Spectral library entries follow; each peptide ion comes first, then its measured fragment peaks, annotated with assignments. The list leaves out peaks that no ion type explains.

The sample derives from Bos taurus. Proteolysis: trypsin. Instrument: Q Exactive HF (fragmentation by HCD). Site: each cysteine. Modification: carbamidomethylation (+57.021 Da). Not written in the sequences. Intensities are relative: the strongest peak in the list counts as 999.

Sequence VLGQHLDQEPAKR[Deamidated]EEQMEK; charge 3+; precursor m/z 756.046
110.07 223 imm H
129.10 467 y1-H2O
130.09 128 y1-NH3
147.11 358 y1
185.17 999 a2
213.16 438 b2
251.15 112 HL internal
258.15 244 y2-H2O
276.16 212 y2
297.19 138 PAK internal
323.15 156 GQH internal
407.20 171 y3
436.23 118 LGQH internal
507.31 130 a5
535.29 146 b5
615.29 172 y10-NH3(2+)
623.81 126 y10(2+)
664.30 179 y5
679.32 108 y11-H2O(2+)
750.37 221 parent-NH3(3+)
763.41 234 b7
793.34 463 y6
857.91 118 y14-NH3(2+)
866.42 121 b15(2+)
891.47 187 b8
926.44 182 y15-NH3(2+)
933.40 171 y7-NH3
934.94 138 y15(2+)
950.42 140 y7
1018.97 156 y17-NH3(2+)
1020.51 601 b9
1027.49 105 y17(2+)
1188.60 207 b11
1229.59 149 y10-NH3
1246.61 123 y10
Assignment confidence: 90%